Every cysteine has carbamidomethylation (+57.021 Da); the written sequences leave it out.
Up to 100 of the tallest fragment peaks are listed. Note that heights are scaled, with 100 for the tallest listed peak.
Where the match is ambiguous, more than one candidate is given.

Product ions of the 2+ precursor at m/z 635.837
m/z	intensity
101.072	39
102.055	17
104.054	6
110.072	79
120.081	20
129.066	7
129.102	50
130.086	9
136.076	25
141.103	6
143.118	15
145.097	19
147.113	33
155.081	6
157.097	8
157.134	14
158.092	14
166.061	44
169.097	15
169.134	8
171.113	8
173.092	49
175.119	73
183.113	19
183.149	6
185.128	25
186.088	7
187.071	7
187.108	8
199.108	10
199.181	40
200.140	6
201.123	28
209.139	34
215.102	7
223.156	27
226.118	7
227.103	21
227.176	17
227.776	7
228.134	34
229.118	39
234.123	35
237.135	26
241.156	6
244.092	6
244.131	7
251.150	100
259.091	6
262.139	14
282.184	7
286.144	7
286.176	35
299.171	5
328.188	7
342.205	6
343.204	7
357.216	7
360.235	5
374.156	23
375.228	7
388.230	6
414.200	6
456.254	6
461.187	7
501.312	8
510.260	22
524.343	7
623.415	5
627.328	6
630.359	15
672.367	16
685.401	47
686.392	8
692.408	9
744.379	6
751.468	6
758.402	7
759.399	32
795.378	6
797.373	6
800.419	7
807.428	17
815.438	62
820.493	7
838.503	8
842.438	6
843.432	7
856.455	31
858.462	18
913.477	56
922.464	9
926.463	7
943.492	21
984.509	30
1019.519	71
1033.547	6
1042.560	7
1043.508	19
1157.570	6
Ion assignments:
ion	m/z
Q immonium	101.072
E immonium	102.055
y1-17	158.092
y1	175.119
a2	201.123
b2	229.118
b3	328.188
y3	388.230
y4	501.312
parent-17^2	627.328
y5	630.359
y6	758.402
y7	815.438
y8-17	926.463
y8	943.492
y9	1042.560
y10	1157.570
Matches:
#1 IDVQGQELNVR (90%)
Modified residues: none; Molecular formula: C53H91N17O19; Calculated mass: 1269.6677 Da; Matched intensity: 19%; Protein: Conserved domain protein (MXAN_4407, Q1D444); Residues: 363-373; Protein's organism: Myxococcus xanthus; Observed mass: 1269.659 Da

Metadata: organism=Myxococcus xanthus DK 1622. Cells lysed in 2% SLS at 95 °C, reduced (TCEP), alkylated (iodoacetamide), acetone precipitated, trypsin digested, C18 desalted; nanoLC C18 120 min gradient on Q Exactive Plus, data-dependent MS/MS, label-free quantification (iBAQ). The digest was prepared with trypsin.